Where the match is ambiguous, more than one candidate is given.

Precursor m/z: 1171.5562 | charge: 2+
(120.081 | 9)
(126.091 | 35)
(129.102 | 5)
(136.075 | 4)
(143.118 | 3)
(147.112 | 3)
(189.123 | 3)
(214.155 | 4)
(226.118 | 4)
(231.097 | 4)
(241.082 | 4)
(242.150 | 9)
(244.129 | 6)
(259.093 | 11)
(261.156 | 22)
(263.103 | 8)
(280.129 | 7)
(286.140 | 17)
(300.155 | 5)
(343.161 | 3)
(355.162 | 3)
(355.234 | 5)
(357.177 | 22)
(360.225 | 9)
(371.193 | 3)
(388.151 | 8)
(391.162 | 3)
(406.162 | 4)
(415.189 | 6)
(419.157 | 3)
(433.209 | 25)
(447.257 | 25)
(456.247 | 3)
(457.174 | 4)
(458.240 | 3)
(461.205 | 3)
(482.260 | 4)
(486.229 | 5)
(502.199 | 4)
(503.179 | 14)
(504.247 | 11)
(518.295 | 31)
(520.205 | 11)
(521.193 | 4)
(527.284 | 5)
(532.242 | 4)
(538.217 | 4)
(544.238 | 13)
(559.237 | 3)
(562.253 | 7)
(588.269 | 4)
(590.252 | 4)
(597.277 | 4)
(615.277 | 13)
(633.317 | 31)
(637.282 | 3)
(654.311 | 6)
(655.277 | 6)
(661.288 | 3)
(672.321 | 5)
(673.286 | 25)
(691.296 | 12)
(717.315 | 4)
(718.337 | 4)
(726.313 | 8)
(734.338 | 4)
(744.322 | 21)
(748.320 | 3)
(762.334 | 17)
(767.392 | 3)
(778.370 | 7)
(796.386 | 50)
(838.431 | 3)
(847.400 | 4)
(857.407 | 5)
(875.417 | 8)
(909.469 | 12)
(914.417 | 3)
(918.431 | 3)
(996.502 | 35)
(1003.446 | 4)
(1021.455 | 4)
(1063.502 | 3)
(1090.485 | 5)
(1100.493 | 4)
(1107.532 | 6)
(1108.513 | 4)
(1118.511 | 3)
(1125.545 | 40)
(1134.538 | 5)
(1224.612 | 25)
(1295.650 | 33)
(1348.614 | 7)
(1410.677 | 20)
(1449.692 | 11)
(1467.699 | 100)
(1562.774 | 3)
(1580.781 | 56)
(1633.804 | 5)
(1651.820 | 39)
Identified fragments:
* 120.081 = imm. F
* 126.091 = imm. K(ac)-NH3
* 129.102 = y1-H2O
* 136.075 = imm. Y
* 143.118 = imm. K(ac)
* 147.112 = y1
* 214.155 = int. K[+42.0106]A-CO
* 231.097 = a2
* 241.082 = b2-H2O
* 242.150 = int. K[+42.0106]A
* 244.129 = y2-NH3
* 259.093 = b2
* 261.156 = y2
* 263.103 = int. FD
* 286.140 = int. DK[+42.0106]
* 300.155 = int. AVE
* 343.161 = int. GDAV
* 355.234 = int. K[+42.0106]AL
* 357.177 = int. DK[+42.0106]A
* 360.225 = y3
* 388.151 = b3-H2O
* 406.162 = b3
* 433.209 = int. FDK[+42.0106]
* 447.257 = y4
* 503.179 = b4-H2O
* 504.247 = int. FDK[+42.0106]A
* 518.295 = y5
* 521.193 = b4
* 562.253 = int. EFDK[+42.0106]
* 633.317 = y6
* 673.286 = b5-H2O
* 691.296 = b5
* 734.338 = a6
* 744.322 = b6-H2O
* 762.334 = b6
* 778.370 = y7-H2O
* 796.386 = y7
* 857.407 = b7-H2O
* 875.417 = b7
* 909.469 = y8
* 996.502 = y9
* 1100.493 = b10-H2O
* 1107.532 = y10-H2O
* 1108.513 = y10-NH3
* 1118.511 = b10
* 1125.545 = y10
* 1224.612 = y11
* 1295.650 = y12
* 1410.677 = y13
* 1449.692 = y14-H2O
* 1467.699 = y14
* 1562.774 = y15-H2O
* 1580.781 = y15
* 1633.804 = y16-H2O
* 1651.820 = y16
Putative peptide: EEFDK[+42.0106]ALGDAVESIYDASVNK
Match confidence: 0.90
PTMs: acetylation on K5 | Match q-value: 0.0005 | From protein: Fructose-bisphosphate aldolase class 1 (fda, P67472) | Precursor neutral mass: 2341.098 Da | Residues the ladder does not order: none

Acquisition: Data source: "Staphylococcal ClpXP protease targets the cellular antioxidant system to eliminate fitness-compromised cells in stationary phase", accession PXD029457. Sample species: Staphylococcus aureus. Proteins were proteolysed with trypsin. For these measurements the instrument was Orbitrap Fusion Lumos.